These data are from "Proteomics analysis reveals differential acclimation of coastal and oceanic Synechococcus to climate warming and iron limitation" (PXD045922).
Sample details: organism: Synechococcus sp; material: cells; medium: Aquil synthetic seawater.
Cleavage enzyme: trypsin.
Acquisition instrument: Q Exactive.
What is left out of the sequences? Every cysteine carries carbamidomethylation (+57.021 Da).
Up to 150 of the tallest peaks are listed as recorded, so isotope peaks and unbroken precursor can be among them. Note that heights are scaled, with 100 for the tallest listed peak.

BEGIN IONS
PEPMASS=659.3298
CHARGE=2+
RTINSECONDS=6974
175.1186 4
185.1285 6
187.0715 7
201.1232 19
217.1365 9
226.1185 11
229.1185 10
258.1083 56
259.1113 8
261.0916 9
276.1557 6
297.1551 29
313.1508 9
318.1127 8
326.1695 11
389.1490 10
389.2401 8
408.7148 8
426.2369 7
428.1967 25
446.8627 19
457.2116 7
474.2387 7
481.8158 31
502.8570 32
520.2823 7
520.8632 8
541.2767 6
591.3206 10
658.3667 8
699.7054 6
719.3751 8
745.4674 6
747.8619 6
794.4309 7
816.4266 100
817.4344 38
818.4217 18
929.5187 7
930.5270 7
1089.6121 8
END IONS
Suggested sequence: AGEMLPQAMLEK
Reliability: secure
Competing matches: nothing close
Modified residues: none | Calculated mass: 1316.6468 Da | Precursor mass error: -1.4 ppm | Explained intensity: 61% | Bond coverage: 8 of 11 | Measured neutral mass: 1316.645 Da | Order taken from the database: A1-E3, E11-K12
Fragment annotation: 276.16 is y2 | 389.24 is y3 | 520.28 is y4 | 591.32 is y5 | 719.38 is y6 | 816.43 is y7 | 408.71 is y7^2+ | 929.52 is y8 | 258.11 is b3 | 389.15 is b4 | 187.07 is int(GE) | 226.12 is int(PQ) | 261.09 is int(EM) | 297.16 is int(PQA) | 318.11 is int(GEM) | 428.20 is int(PQAM) | 541.28 is int(PQAML) | 259.11 is b3 13C | 817.43 is y7 13C | 930.53 is y8 13C